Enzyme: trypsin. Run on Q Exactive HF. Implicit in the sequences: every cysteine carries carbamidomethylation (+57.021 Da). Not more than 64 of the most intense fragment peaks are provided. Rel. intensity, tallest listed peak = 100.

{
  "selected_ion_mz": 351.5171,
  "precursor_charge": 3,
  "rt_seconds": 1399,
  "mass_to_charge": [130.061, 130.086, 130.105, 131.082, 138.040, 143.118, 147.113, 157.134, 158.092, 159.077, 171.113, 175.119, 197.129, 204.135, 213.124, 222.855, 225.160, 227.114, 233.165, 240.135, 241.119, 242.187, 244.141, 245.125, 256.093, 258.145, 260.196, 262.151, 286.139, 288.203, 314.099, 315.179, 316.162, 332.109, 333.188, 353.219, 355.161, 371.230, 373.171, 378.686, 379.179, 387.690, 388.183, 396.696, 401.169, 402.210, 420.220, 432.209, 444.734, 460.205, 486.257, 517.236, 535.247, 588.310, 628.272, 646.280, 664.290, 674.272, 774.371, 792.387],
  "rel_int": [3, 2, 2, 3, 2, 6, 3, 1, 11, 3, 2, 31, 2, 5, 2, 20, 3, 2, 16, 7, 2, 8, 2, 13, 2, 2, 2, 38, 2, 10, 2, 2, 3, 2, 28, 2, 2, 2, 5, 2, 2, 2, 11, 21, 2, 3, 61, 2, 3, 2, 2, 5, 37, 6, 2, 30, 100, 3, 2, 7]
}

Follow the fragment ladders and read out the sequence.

The uncharged mass of the precursor at m/z 351.5171 (3+) is 1051.529 Da.

y-ion ladder, read starting at the C-terminus, from H2O plus a proton (19.018):
y1 175.119: +156.101 = R
y2 262.151: +87.032 = S
y3 333.188: +71.037 = A
y4 420.220: +87.032 = S
y5 535.247: +115.027 = D
y6 664.290: +129.043 = E
y7 792.387: +128.097 = K
Mass difference, last y ion to MH+: 260.15 = possibly F + L/I

These singly charged ions give only part of the sequence: <gap 260.15>KEDSASR.

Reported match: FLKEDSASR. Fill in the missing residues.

260.15 Da is FL, whose residues add up to 260.152.
The peptide's calculated mass is 1051.530 Da.

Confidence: very high, 99%
Peak assignments:
175.119	y1
262.151	y2
333.188	y3
420.220	y4
535.247	y5
664.290	y6
792.387	y7
396.696	y7^2
158.092	y1-17
244.141	y2-18
245.125	y2-17
315.179	y3-18
316.162	y3-17
402.210	y4-18
517.236	y5-18
646.280	y6-18
388.183	y7-17^2
774.371	b7-17
387.690	b7-17^2
233.165	a2
131.082	internal-SA-28
159.077	internal-SA
240.135	internal-KE-18
242.187	internal-LK
258.145	internal-KE
314.099	internal-EDS-18
332.109	internal-EDS
353.219	internal-LKE-18
355.161	internal-KED-18
371.230	internal-LKE
373.171	internal-KED
460.205	internal-KEDS
486.257	internal-LKED